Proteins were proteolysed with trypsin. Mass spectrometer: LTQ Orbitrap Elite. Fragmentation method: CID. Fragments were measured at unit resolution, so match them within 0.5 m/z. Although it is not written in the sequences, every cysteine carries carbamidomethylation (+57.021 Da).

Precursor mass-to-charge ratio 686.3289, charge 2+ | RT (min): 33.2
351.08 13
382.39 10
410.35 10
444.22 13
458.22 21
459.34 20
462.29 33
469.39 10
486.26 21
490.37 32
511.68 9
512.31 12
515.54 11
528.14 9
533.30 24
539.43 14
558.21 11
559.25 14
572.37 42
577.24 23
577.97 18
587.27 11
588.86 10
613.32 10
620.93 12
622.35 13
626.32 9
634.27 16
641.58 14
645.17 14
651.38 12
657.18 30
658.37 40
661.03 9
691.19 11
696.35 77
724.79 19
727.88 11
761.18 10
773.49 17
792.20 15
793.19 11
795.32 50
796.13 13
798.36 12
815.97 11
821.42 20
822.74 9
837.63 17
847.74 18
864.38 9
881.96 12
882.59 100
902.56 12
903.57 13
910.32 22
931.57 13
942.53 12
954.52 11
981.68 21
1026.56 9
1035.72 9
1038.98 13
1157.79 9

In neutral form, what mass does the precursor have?
1370.643 Da, which is the difference m/z − 1.00728 multiplied by 2.

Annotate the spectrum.
ion	m/z
y4	462.29
y5 +A	533.30
y6 +Y	696.35
y7 +V	795.32
y8 +S	882.59
y9 +V	981.68
y11²⁺ +DF	622.35
b5	490.37
b6 +S	577.24
b9 +VYA	910.32
y4-H2O	444.22
b6-H2O	559.25
b8-H2O	821.42
y7 isotope	796.13

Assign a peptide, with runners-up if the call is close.
GADFVSVYAETGR - confident, 99%